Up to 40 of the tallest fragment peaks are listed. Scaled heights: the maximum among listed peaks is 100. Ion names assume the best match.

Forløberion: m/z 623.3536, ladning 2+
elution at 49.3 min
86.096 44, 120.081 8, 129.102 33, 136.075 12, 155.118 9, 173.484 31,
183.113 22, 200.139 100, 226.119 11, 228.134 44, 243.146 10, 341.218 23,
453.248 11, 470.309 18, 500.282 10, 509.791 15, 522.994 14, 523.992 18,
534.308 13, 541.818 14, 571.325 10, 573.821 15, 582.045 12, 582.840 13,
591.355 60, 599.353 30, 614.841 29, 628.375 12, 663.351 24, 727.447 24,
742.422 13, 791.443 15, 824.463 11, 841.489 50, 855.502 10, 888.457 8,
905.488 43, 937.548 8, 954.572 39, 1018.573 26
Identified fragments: 534.308 y4; 663.351 y5 +E; 791.443 y6 +K; 905.488 y7 +N; 453.248 y7++; 1018.573 y8 +L; 509.791 y8++; 228.134 b2 +NL; 341.218 b3 +L; 470.309 y4-CH4SO; 599.353 y5-CH4SO; 727.447 y6-CH4SO; 841.489 y7-CH4SO; 888.457 y7-NH3; 954.572 y8-CH4SO; 200.139 a2; 591.355 p-CH4SO++; 614.841 p-NH3++; 243.146 internal-NK; 86.096 imm. L/I
Assignment: NLLNKEIM(ox)RV, 99%
Species: Homo sapiens | Measured neutral mass: 1244.693 Da | Residues whose order the peaks leave open: N1-L2, I7-V10

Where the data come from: Taxon: Homo sapiens. The sample: run type: fraction series; strain: SK-N-MC expressing HLA-A*02:01; material: cells; health: Ewing sarcoma; treatment: interferon gamma; dose: 100 IU/mL; time: 24 h; extract: HLA class I peptides (bb7.2 immunoprecipitation); fraction: 3. Protease: none. Instrument = Orbitrap Fusion; fragmentation = HCD.